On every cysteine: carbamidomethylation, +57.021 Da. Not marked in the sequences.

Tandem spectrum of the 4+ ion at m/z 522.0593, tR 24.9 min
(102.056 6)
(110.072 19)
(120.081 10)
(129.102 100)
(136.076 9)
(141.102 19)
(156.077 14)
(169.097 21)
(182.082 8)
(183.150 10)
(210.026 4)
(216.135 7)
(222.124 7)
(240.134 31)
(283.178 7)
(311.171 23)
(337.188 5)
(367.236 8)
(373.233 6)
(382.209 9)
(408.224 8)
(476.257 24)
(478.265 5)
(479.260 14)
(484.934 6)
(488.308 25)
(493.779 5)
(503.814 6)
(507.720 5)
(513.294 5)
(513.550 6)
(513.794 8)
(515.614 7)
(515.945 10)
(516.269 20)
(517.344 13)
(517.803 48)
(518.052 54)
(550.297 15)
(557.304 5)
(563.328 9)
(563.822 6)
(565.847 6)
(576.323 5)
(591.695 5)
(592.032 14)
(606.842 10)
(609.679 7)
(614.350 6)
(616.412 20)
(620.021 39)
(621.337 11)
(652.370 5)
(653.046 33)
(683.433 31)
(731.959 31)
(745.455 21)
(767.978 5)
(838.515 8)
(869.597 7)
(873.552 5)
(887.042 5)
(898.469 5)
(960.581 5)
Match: KVAQKREDAVSKEVTRKL - 99%
PTMs: none
Molecular formula: C89H161N29O28
Calculated monoisotopic mass: 2084.2066 Da
Precursor error: +0.7 ppm
Cleavages seen: 10 of 17
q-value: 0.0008
Termini: one end was not made by the enzyme
Labelled peaks:
517.344: y4
616.412: y5
745.455: y6
373.233: y6^2+
873.552: y7
960.581: y8
565.847: y10^2+
620.021: y16^3+
653.046: y17^3+
478.265: b8^2+
513.794: b9^2+
563.328: b10^2+
606.842: b11^2+
557.304: b15^3+
614.350: y11-H2O^2+
141.102: b3-H2O^2+
517.803: p-NH3^4+
102.056: imm E
518.052: p-NH3^4+ 13C

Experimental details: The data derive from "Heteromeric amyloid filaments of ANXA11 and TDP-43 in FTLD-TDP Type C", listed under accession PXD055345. Derived from Homo sapiens. Conditions of this sample: material: prefrontal cortex, sarkosyl-insoluble filament extract; clinical group: FTLD-TDP type C; extract: sarkosyl-insoluble, chymotrypsin digest; fraction: 4. The digestion used chymotrypsin. MS2 spectra: HCD, acquired on Q Exactive Plus.